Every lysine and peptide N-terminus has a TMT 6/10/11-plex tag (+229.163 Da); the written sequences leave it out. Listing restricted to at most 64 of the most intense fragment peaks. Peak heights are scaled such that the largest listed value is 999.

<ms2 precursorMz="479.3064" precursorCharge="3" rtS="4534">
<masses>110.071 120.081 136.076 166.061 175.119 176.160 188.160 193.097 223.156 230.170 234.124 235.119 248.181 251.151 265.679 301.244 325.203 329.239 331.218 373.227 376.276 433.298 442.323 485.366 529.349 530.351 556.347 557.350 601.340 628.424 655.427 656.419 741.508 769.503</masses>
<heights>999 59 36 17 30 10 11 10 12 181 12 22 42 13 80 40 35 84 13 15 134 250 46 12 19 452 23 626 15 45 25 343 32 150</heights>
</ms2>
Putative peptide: VIDVLHPGK (confidence 0.99)
Modified residues: only the fixed ones
Formula: C61[13C]8H116N14[15N]2O16
Mass error: +0.7 ppm
Share of listed intensity explained: 90%
Backbone bonds with an ion: 8 of 8
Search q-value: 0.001
From protein: Small ribosomal subunit protein eS24 (RPS24, P62847)
Position in protein: 24-32
Precursor neutral mass: 1434.897 Da
Specificity: one end was not made by the enzyme
Order taken from the database: none
Fragment matches: 110.071: imm H, 223.156: int. LH-CO, 230.170: whole tag, 235.119: int. HP, 251.151: int. LH, 265.679: y3²⁺, 301.244: a1, 329.239: b1, 376.276: y1, 433.298: y2, 442.323: b2, 530.351: y3, 557.350: b3, 628.424: a4, 656.419: b4, 741.508: a5, 769.503: b5

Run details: Organism of origin: Homo sapiens. Proteolysis was carried out with trypsin. Instrument: LTQ Orbitrap (fragmentation by HCD).